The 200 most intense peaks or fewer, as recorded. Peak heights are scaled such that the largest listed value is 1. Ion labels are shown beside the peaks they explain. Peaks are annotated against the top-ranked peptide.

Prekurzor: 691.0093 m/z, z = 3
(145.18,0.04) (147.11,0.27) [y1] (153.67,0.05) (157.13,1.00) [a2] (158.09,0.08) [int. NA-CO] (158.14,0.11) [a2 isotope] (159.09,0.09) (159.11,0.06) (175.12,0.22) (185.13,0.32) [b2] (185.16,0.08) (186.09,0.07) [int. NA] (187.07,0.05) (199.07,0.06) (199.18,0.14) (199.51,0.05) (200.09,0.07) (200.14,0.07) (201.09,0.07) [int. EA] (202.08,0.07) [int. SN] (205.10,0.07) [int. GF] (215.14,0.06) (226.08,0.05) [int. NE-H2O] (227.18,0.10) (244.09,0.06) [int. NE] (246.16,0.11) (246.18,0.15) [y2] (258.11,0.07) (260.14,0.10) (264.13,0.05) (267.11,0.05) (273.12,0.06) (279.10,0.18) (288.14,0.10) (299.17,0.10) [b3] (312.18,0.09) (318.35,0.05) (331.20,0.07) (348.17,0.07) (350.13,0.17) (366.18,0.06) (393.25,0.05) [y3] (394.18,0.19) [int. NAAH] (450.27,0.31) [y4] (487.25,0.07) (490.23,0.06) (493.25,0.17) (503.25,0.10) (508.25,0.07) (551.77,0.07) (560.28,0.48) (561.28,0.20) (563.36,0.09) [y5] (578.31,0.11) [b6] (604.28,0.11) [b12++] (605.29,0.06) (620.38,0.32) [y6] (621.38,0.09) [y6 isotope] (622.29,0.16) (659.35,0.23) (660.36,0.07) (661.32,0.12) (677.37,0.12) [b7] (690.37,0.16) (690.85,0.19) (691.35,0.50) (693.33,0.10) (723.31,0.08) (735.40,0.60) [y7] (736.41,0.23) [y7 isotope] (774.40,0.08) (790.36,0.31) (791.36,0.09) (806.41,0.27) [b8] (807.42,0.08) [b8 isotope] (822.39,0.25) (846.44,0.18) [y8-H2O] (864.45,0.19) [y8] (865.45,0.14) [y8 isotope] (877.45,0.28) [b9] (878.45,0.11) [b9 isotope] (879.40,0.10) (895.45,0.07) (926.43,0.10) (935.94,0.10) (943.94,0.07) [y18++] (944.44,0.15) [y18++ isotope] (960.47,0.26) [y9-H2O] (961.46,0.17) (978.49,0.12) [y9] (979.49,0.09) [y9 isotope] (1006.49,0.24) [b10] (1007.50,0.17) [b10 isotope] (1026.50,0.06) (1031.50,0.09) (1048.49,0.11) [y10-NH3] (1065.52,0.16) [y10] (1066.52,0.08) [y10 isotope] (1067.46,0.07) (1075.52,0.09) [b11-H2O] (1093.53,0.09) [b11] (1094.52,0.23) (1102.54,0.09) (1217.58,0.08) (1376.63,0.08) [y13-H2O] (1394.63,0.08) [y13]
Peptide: AINAAHVEAESNEN(+0.98)GIGFVK, probability 99%
Intensity explained: 52% | Bonds covered: 16 of 19 | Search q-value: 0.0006 | Taxon: Arabidopsis thaliana

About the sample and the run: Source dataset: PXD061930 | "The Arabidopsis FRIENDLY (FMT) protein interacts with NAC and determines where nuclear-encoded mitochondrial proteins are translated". Sampled organism(s): Arabidopsis thaliana. Conditions of this sample: material: seedlings; time: 8 days growth, 6 h biotin labelling; medium: liquid medium; extract: streptavidin-purified biotinylated proteins, on-bead trypsin digest. The protease here was trypsin. The spectra were recorded on Q Exactive Plus.